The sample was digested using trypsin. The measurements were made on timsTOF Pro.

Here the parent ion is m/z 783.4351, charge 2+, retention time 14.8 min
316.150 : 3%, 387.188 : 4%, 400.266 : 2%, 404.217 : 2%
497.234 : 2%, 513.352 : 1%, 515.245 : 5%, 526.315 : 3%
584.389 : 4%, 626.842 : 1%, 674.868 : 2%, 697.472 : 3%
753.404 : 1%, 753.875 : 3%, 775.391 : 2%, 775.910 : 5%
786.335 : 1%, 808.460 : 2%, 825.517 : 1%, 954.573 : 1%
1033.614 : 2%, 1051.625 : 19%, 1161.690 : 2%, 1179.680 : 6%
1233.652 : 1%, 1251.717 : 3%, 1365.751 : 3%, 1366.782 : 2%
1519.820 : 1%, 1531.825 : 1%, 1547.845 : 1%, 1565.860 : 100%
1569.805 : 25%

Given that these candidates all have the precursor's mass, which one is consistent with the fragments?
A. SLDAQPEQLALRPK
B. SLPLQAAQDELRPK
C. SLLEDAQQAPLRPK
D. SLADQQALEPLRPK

A fits best. Matched ions (b and y): 12 for A, 3 for B, 4 for C and 8 for D.

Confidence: almost certain
Annotation: 316.150 is b_3 | 387.188 is b_4 | 400.266 is y_3 | 497.234 is b_5-H2O | 513.352 is y_4 | 515.245 is b_5 | 526.315 is y_9++ | 584.389 is y_5 | 674.868 is y_12-NH3++ | 697.472 is y_6 | 954.573 is y_8 | 1033.614 is y_9-H2O | 1051.625 is y_9 | 1179.680 is y_10 | 1365.751 is y_12 | 1565.860 is precursor